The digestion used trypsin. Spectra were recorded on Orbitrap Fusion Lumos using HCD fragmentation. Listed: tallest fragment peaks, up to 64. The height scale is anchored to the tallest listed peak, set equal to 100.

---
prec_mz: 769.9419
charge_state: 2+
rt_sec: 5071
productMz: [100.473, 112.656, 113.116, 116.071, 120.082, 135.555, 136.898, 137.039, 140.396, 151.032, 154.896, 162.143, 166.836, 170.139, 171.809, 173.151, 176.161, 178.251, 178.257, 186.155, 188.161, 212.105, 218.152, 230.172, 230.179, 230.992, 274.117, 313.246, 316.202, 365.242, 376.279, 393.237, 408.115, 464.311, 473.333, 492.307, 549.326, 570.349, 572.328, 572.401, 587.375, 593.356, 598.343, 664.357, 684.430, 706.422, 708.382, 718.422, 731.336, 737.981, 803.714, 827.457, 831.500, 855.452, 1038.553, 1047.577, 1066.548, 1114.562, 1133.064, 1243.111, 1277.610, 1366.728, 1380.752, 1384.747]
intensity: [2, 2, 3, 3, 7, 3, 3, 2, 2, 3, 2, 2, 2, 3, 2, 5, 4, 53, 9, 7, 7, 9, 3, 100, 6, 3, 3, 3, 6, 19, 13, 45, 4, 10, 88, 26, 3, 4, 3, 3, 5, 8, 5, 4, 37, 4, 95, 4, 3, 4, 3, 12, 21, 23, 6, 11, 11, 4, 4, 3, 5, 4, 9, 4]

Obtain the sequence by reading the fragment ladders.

Neutral mass 1537.869 Da (precursor m/z 769.9419, 2+).

We read the y series from the C-terminus, starting from water plus a proton (19.018):
y1 376.279: +357.261 = K(+229.16)
y2 473.333: +97.054 = P
y3 587.375: +114.042 = N
y4 684.430: +97.055 = P
y5 831.500: +147.070 = F
y7 1047.577: +216.077 = a gap (could be D + T, or E + S, in either order)
Difference between MH+ and the last y ion: 491.30 = a gap (could be V + Y, after taking off the terminal +229.16, in either order)

Take a proton (1.007) as the start and read the b series from the N-terminus:
b1 393.237: +392.230 = Y with the terminal +229.16
b2 492.307: +99.070 = V
b3 593.356: +101.049 = T
b4 708.382: +115.026 = D
b5 855.452: +147.070 = F
b7 1066.548: +211.096 = a gap (could be N + P, in either order)
Interval from the last b ion to the full peptide (MH+ less H2O): 454.32 = a gap (could be K(+229.16) + P, in either order)

The matching sequence is (tmt)-YVTDFPNPK(tmt), which has a calculated mass of 1537.855 Da.

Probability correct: 99%
Fragment assignments: whole tag (230.172), b4 (708.382), y2 (473.333), b1 (393.237), y4 (684.430), b2 (492.307), b5 (855.452), y5 (831.500), a1 (365.242), y1 (376.279), a5 (827.457), y7 (1047.577), b7 (1066.548), a2 (464.311), int(PN) (212.105), b3 (593.356), immonium F (120.082), a7 (1038.553), y3 (587.375), y3-NH3 (570.349)